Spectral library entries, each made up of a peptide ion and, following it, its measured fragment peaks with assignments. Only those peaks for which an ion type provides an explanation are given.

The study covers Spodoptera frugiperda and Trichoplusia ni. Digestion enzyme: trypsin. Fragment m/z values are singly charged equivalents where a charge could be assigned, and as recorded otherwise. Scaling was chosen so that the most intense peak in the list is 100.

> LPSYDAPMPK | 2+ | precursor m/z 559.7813
<peak mz="129.1024" i="45"/> y1-H2O
<peak mz="130.0865" i="22"/> y1-NH3
<peak mz="136.0758" i="21"/> immonium Y
<peak mz="147.1129" i="45"/> y1
<peak mz="183.1493" i="24"/> a2
<peak mz="211.1441" i="16"/> b2
<peak mz="226.1550" i="21"/> y2-H2O
<peak mz="244.1656" i="100"/> y2
<peak mz="284.1245" i="8"/> internal DAP
<peak mz="298.1776" i="7"/> b3
<peak mz="366.1288" i="7"/> internal SYD
<peak mz="375.2058" i="5"/> y3
<peak mz="437.1656" i="5"/> internal SYDA
<peak mz="463.1832" i="13"/> internal PSYD
<peak mz="472.2589" i="36"/> y4
<peak mz="534.2186" i="14"/> internal PSYDA
<peak mz="543.2961" i="30"/> y5
<peak mz="631.2694" i="3"/> internal PSYDAP
<peak mz="658.3208" i="20"/> y6
<peak mz="821.3859" i="27"/> y7
<peak mz="908.4180" i="69"/> y8
<peak mz="1005.4701" i="46"/> y9
Chance of being right: 99%